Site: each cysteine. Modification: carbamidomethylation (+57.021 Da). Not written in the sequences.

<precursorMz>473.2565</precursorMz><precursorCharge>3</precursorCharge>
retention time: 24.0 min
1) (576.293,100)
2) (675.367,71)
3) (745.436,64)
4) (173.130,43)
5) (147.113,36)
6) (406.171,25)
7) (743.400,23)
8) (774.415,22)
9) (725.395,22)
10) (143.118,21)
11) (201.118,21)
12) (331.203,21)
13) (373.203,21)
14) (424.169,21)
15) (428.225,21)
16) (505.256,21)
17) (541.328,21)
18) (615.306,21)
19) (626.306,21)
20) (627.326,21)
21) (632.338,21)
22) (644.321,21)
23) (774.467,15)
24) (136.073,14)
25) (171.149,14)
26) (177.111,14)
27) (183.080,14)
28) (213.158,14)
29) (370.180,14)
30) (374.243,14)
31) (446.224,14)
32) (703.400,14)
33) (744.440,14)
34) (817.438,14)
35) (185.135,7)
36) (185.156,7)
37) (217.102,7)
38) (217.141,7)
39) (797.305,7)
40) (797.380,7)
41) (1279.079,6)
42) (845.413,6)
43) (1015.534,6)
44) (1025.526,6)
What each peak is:
m/z 147.113: y1
m/z 505.256: y4
m/z 576.293: y5
m/z 675.367: y6
m/z 644.321: b7
m/z 743.400: b8
m/z 626.306: b7-H2O
m/z 725.395: b8-H2O
Peptide call: EAGTTIAVVAEQTK
Confidence: 90%
Close rivals: nothing close
PTMs: none
Theoretical neutral mass: 1416.7460 Da
Bond coverage: 5 of 13
Protein's organism: Cicer arietinum
Observed mass: 1416.748 Da

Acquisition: Organism: Cicer arietinum. Proteins were proteolysed with trypsin. Which instrument? TripleTOF 6600.